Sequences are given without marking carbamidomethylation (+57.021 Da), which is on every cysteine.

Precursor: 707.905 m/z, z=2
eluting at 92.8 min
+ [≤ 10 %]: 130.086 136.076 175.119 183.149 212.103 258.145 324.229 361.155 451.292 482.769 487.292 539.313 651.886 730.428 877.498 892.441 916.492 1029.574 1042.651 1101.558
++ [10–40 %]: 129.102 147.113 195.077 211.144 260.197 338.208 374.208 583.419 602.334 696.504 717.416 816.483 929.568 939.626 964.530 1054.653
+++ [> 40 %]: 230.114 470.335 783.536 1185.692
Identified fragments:
| m/z | ion |
|---|---|
| 230.11 | b2 |
| 470.34 | y4 |
| 1185.69 | y11 |
| 783.54 | y7 |
| 1054.65 | y10 |
| 939.63 | y9 |
| 129.10 | y1-H2O |
| 260.20 | y2 |
| 147.11 | y1 |
| 583.42 | y5 |
| 696.50 | y6 |
| 130.09 | y1-NH3 |
| 212.10 | b2-H2O |
| 361.16 | b3 |
| 324.23 | int LLP |
Leading candidate: TQMDGVSLLPILK
Match probability: 99%
PTMs: none
Molecular formula: C63H111N15O19S
Matched intensity: 62%
Backbone bonds with an ion: 9 of 12
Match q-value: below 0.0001
Neutral mass: 1413.795 Da
Stretches of unproven order: T1-Q2, G5-V6, P10-I11
Probably co-isolated: LPYLLVGDSVVLK, charge 2, m/z 708.43; its peaks: b2 211.14, b3 374.21, b4 487.29, y7 717.42, y8 816.48, y9 929.57, y10 1042.65

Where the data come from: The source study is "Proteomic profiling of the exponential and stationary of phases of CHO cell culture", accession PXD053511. In terms of species, the sample is from Cricetulus griseus. Experimental condition: strain: CHO-K1GS (non-antibody producing); material: cell pellet; medium: CD FortiCHO with 4 mM L-glutamine; treatment: cycloheximide before harvest; dose: 100 µg/ml for 5 min; time: 96 h (exponential phase). The digest was prepared with trypsin. The peptide ions were fragmented by HCD; the mass spectrometer was Orbitrap Eclipse.